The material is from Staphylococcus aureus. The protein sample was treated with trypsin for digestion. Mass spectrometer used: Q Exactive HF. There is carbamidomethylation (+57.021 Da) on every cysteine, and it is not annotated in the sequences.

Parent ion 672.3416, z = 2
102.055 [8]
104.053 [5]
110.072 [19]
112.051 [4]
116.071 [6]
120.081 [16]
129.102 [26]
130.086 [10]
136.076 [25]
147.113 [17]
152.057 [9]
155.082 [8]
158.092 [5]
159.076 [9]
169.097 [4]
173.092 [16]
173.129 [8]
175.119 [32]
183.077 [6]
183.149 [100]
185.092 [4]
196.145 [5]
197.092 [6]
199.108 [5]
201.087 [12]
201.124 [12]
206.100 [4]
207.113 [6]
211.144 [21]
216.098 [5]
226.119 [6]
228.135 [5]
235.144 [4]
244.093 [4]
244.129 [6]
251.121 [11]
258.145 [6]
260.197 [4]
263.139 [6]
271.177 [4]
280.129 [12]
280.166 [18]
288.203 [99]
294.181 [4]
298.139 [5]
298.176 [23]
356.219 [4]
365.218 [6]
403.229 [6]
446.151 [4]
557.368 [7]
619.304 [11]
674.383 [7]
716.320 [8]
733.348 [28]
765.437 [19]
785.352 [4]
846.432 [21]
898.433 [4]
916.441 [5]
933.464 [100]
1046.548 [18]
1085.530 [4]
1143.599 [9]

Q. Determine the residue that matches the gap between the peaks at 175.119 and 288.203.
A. The residue matching the gap of 113.084 is leucine or isoleucine (L/I), residue mass 113.084.

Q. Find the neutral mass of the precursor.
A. 1342.669 Da; that is (m/z − 1.00728) times 2.

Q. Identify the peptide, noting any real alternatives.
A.
1) EAPISLNSEDIR 0.99

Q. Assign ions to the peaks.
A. {"a(1)+": 102.055, "y(1)-NH3+": 158.092, "internal AP": 169.097, "a(2)+": 173.092, "internal IS-CO": 173.129, "y(1)+": 175.119, "b(2)-H2O+": 183.077, "internal PI-CO": 183.149, "b(2)+": 201.087, "internal IS": 201.124, "internal PI": 211.144, "internal LN": 228.135, "y(2)-NH3+": 271.177, "b(3)-H2O+": 280.129, "internal PIS-H2O": 280.166, "y(2)+": 288.203, "b(3)+": 298.139, "internal PIS": 298.176, "y(3)+": 403.229, "internal NSED": 446.151, "y(5)+": 619.304, "y(6)-NH3+": 716.320, "y(6)+": 733.348, "y(7)+": 846.432, "y(8)-NH3+": 916.441, "y(8)+": 933.464, "y(9)+": 1046.548, "y(10)+": 1143.599}

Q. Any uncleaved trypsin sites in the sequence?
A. No site was missed.

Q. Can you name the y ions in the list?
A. y1, y2, y3, y5, y6, y7, y8, y9 and y10.

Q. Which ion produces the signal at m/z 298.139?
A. The ion observed at m/z 298.139 is b(3)+. It represents the first 3 residues (EAP), charge 1+.

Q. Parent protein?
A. Glucose-6-phosphate 1-dehydrogenase (zwf, A0A5S9I3W4), residues 255 to 266 (not unique: other genes encoding it, 1).